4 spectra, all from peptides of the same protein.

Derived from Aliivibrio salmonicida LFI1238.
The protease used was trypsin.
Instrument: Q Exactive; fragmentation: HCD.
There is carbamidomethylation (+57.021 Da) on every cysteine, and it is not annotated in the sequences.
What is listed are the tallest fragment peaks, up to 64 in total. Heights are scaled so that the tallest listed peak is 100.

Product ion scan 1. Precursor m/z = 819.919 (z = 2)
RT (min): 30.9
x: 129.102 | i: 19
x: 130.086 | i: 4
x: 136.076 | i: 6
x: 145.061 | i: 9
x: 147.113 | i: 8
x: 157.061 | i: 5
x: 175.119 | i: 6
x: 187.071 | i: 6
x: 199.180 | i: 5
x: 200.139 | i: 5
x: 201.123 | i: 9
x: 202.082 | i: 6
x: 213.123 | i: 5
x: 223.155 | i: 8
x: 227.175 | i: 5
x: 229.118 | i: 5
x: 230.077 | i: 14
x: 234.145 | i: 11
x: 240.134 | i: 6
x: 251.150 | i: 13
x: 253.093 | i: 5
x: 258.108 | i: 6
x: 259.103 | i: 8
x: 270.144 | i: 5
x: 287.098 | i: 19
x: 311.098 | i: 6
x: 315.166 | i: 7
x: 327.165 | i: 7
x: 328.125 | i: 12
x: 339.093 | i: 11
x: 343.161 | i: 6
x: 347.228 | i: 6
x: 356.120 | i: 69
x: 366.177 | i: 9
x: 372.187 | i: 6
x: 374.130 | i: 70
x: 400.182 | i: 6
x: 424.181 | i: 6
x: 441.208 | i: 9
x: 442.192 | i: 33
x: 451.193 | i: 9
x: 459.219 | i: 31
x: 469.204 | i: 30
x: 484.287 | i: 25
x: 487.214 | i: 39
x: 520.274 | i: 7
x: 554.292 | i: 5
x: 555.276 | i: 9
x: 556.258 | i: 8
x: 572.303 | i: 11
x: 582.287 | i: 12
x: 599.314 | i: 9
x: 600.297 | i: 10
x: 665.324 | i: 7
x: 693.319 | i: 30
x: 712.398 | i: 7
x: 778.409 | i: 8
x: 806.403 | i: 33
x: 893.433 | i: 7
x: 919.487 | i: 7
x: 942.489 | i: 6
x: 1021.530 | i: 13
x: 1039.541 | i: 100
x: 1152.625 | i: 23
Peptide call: SGGGDILPTELDHISK, 99%
Interpreted peaks: y9 at 1039.541, b5 at 374.130, b5-18 at 356.120, b6 at 487.214, a6 at 459.219, b6-18 at 469.204, PTELDH internal at 693.319, y4 at 484.287, y10 at 1152.625, y1-18 at 129.102, GGGD internal at 287.098, GGD internal at 230.077, y9-18 at 1021.530, HI internal at 251.150, b7-18 at 582.287, y2 at 234.145, a7 at 572.303, b7 at 600.297, IS internal at 201.123, LDH internal at 366.177, b2 at 145.061, y5 at 599.314, PTELD internal at 556.258, HI-28 internal at 223.155, b4 at 259.103, y1 at 147.113, y6 at 712.398, y9^2 at 520.274, b3 at 202.082, y3 at 347.228, GGDI internal at 343.161, y8 at 942.489, DI internal at 229.118, DH internal at 253.093, IL-28 internal at 199.180, IL internal at 227.175, y1-17 at 130.086

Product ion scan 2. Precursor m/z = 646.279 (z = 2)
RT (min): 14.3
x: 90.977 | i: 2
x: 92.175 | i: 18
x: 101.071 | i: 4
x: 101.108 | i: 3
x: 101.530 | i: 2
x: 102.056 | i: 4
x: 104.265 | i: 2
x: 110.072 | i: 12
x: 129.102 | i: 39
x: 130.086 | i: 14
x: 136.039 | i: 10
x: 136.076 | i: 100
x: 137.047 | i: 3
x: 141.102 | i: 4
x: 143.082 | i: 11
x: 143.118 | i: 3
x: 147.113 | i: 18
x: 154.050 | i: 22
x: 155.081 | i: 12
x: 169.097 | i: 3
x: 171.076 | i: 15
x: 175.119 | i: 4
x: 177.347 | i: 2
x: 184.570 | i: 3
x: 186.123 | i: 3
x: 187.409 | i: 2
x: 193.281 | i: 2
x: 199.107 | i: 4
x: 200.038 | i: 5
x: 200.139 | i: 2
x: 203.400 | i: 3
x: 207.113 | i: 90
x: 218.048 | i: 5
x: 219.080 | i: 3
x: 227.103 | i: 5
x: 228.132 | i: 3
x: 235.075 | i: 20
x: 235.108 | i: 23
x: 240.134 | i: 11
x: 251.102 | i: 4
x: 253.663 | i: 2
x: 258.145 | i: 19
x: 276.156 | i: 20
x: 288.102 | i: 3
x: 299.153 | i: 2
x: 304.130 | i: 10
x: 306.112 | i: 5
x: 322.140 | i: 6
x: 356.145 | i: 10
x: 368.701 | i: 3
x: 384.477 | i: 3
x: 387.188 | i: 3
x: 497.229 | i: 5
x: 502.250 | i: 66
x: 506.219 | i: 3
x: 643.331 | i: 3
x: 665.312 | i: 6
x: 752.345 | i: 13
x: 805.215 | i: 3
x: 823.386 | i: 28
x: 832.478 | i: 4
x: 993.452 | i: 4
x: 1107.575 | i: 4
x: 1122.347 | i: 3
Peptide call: AYSM[Oxidation]ASYPEEK, 99%
Interpreted peaks: imm(Y) at 136.076, a2 at 207.113, y4 at 502.250, y1-18 at 129.102, y7 at 823.386, b2 at 235.108, y2 at 276.156, SM[Oxidation] internal at 235.075, y2-18 at 258.145, y1 at 147.113, y1-17 at 130.086, y6 at 752.345, b3-18 at 304.130, PEE internal at 356.145, y5 at 665.312, b3 at 322.140, PE internal at 227.103, SM[Oxidation]A internal at 306.112, imm(E) at 102.056, y9-64 at 993.452, YS internal at 251.102, PE-28 internal at 199.107, y3-18 at 387.188, M[Oxidation]A internal at 219.080, imm(K) at 101.108, SM[Oxidation]A-18 internal at 288.102

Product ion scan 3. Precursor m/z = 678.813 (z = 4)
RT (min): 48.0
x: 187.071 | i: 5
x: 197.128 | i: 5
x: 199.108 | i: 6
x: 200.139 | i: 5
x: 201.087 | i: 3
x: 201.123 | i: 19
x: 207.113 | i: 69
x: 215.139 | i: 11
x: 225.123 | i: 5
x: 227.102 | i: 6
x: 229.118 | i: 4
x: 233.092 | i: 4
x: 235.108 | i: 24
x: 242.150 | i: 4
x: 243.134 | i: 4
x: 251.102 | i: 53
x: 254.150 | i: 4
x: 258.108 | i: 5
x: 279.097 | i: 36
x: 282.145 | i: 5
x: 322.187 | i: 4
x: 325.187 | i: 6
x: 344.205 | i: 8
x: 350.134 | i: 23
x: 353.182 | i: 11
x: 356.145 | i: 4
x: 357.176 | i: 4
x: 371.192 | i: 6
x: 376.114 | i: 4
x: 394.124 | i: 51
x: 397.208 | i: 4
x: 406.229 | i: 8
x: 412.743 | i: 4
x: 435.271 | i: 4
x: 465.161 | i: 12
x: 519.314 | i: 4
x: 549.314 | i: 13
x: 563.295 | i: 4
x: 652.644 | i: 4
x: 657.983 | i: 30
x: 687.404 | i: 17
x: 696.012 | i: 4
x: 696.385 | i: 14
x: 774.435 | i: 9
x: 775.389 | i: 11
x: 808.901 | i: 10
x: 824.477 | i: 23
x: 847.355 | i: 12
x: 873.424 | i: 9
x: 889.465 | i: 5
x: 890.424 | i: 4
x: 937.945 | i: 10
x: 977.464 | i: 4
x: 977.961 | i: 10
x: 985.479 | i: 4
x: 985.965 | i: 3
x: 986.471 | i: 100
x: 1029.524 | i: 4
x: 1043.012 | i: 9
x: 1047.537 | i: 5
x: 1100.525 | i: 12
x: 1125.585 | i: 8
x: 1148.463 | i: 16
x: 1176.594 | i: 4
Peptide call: YADYDIPEEYRGDWDKFNLFR, 99%
Interpreted peaks: y15^2 at 986.471, a2 at 207.113, DY-28 internal at 251.102, DYD internal at 394.124, DY internal at 279.097, y15^3 at 657.983, b2 at 235.108, b3 at 350.134, y6 at 824.477, DI-28 internal at 201.123, y5 at 696.385, y4 at 549.314, y17^2 at 1100.525, ADYD internal at 465.161, y15-17^2 at 977.961, y12^2 at 808.901, y14^2 at 937.945, y16^2 at 1043.012, y13^2 at 873.424, y8 at 1125.585, PE internal at 227.102, PE-28 internal at 199.108, AD internal at 187.071, DI internal at 229.118, y6^2 at 412.743, y15-18^2 at 977.464, PEE internal at 356.145, y2 at 322.187, y3 at 435.271, y8^2 at 563.295

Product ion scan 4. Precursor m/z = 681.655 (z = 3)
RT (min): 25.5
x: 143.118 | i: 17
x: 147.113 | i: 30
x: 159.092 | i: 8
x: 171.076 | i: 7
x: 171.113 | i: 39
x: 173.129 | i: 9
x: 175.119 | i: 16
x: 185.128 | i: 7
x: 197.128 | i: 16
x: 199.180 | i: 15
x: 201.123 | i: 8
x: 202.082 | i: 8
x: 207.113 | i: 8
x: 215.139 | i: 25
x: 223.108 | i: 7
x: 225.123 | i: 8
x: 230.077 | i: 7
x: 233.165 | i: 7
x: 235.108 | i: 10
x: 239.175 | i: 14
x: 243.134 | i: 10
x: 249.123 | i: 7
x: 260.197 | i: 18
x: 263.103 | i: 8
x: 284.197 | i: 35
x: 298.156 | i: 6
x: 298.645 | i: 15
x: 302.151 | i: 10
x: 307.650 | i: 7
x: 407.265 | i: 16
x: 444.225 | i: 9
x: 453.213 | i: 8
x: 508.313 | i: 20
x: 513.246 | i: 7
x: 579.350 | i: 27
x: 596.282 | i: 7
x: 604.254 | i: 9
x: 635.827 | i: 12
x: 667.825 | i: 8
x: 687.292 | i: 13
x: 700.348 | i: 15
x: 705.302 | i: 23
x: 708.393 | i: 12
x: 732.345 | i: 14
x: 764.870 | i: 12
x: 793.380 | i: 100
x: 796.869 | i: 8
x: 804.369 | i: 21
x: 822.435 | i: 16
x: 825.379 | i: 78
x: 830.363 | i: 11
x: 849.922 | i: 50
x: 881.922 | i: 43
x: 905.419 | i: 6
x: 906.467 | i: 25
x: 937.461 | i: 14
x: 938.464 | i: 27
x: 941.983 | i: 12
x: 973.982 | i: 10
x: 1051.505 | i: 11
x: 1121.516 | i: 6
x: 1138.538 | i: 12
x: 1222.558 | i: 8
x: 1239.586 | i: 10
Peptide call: KWECTVTSNDNEATFIK, 99%
Interpreted peaks: y1 at 147.113, y5 at 579.350, b5 at 705.302, b6 at 804.369, y4 at 508.313, y2 at 260.197, y3 at 407.265, y7 at 822.435, y8 at 937.461, b5-18 at 687.292, y10 at 1138.538, y6 at 708.393, y9 at 1051.505, y11 at 1239.586, b3 at 444.225, b4 at 604.254, b7^2 at 453.213, y11-17 at 1222.558, imm(W) at 159.092, y10-17 at 1121.516, b7 at 905.419, b2-17 at 298.156

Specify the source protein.
Na(+)-translocating NADH-quinone reductase subunit F (nqrF, B6EIC8).

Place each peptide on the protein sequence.
SGGGDILPTELDHISK (85-100), KWECTVTSNDNEATFIK (132-148), YADYDIPEEYRGDWDKFNLFR (179-199), AYSMASYPEEK (211-221).

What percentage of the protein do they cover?
Coverage 16% (65/408 residues).